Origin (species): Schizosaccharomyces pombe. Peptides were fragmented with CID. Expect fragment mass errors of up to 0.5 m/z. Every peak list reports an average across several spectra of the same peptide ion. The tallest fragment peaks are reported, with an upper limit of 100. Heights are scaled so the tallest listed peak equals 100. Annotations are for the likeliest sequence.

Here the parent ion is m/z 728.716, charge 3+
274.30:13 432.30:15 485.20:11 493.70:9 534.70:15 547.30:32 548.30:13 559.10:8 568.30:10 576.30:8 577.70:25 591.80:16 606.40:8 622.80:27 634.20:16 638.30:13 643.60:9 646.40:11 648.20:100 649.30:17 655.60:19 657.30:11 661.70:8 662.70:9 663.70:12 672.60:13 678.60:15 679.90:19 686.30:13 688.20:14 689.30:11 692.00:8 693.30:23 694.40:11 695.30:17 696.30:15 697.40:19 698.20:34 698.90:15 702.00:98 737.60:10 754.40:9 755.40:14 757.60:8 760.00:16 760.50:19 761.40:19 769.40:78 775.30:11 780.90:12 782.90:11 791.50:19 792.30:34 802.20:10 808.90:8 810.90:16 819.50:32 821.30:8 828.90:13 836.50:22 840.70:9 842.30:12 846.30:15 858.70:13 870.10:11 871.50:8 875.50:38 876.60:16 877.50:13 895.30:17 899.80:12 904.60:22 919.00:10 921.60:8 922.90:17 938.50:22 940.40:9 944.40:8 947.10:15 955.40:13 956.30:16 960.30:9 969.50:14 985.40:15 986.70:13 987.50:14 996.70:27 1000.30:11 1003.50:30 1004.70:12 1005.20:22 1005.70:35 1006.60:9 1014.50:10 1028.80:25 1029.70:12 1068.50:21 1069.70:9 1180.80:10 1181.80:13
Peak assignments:
432.30,y(4)
547.30,y(5)
648.20,y(6)
761.40,y(7)
875.50,y(8)
1003.50,y(9)
559.10,y(10)²⁺
986.70,y(17)²⁺
792.30,b(7)
1068.50,b(9)
655.60,b(11)²⁺
769.40,b(13)²⁺
819.50,b(14)²⁺
1005.70,b(18)²⁺
274.30,y(2) or y(5)²⁺
649.30,y(6)+i
876.60,y(8)+i
1069.70,b(9)+i
ID: LVHESIIM(ox)EIQNLTDSAVR (prob. 0.99)
Mods: oxidation on M8
Molecular formula: C93H158N26O32S
Calculated mass: 2183.1256 Da
Bond coverage: 10 of 18
Species: Schizosaccharomyces pombe